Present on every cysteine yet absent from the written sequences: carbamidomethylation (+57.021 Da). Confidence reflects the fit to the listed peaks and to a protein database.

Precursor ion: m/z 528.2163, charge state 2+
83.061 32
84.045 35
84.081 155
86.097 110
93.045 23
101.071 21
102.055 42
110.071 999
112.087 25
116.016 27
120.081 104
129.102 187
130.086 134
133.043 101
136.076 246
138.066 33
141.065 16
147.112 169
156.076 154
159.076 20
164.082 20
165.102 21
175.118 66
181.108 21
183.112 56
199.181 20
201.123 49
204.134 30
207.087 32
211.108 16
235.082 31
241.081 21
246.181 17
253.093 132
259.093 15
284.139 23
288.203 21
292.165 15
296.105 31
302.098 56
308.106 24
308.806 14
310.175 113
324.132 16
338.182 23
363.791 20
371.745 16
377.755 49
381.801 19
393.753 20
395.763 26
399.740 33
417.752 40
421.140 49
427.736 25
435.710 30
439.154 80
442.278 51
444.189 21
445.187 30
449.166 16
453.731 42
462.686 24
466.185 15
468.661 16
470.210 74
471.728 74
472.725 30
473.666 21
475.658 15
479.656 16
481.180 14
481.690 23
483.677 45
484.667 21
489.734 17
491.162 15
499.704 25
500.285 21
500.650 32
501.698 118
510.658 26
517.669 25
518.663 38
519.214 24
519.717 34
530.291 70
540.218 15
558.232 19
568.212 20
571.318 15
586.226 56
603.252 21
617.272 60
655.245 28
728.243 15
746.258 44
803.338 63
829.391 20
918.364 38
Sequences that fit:
- HN(deam)ADFCYK	99%
Modified residues: deamidation on N2; Calculated monoisotopic mass: 1054.4178 Da; Precursor error: +0.2 ppm; Explained intensity: 57%; Taxon: Mus musculus; Neutral mass: 1054.418 Da
Fragment matches: imm. K-NH3 at 84.08, imm. H at 110.07, imm. F at 120.08, y1-H2O at 129.10, y1-NH3 at 130.09, imm. C(cam) at 133.04, imm. Y at 136.08, y1 at 147.11, b2-H2O at 235.08, b2 at 253.09, y2-H2O at 292.17, int(N(deam)AD) at 302.10, int(FC) at 308.11, y2 at 310.18, b3 at 324.13, b4-H2O at 421.14, b4 at 439.15, int(N(deam)ADF) at 449.17, y3 at 470.21, parent-H2O²⁺ at 519.21, a5 at 558.23, b5-H2O at 568.21, b5 at 586.23, y4 at 617.27, b6-H2O at 728.24, b6 at 746.26, y6 at 803.34, y7 at 918.36

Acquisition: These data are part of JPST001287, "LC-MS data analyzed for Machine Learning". The sample material stems from Mus musculus. Method study using machine learning to classify true peptide chromatographic peaks versus noise in LC-MS/MS data. Tryptic digests of a single mouse liver were analysed unlabelled for algorithm training and evaluation, and as a 1:1 mixture of light and heavy dimethyl-labelled peptides for a quantitative test. Conditions of this sample: strain: C57BL/6; material: liver; health: healthy adult male; extract: tryptic and Lys-C peptides. Protease: trypsin. MS/MS acquired on Q Exactive.